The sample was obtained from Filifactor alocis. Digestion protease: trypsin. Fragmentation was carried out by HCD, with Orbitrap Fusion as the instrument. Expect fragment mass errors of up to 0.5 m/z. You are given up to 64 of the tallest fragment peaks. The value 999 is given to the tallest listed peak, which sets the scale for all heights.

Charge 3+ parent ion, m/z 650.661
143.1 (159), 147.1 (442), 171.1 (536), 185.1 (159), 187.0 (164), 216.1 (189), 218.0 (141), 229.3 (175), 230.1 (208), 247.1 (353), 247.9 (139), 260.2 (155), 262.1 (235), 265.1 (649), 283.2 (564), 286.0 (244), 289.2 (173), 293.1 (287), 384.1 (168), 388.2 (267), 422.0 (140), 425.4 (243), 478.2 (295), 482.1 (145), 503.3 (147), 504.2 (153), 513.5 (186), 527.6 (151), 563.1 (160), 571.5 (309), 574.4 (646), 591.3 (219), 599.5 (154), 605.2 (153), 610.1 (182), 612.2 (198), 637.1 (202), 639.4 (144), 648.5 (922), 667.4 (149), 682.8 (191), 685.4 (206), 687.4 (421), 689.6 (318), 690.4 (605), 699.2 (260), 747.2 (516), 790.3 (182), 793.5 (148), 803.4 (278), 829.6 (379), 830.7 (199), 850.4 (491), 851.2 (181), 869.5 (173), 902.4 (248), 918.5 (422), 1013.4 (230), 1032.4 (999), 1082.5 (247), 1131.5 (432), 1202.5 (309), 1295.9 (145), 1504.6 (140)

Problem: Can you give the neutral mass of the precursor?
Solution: The expression (m/z − 1.00728) × 3 evaluates to 1948.961 Da.

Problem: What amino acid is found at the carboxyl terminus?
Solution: Residue: lysine (K).

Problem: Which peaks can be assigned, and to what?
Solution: y(1) 147.1 | y(2) 218.0 | a(2) 265.1 | y(3) 289.2 | b(2) 293.1 | y(4) 388.2 | y(5) 503.3 | y(10)++ 571.5 | y(6) 574.4 | y(11)-NH3++ or y(11)-H2O++ 591.3 | y(12)-H2O++ 639.4 | y(12)++ 648.5 | y(7) 687.4 | y(13)++ 699.2 | y(15)++ 829.6 | y(8) 850.4 | y(8) isotope 851.2 | b(16)++ 902.4 | y(9) 1013.4

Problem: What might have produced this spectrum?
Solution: EYFNTPGKYYLADVAAK (confident)

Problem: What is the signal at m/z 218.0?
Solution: Peak m/z 218.0 -> y(2): the last 2 residues (AK), charge 1+.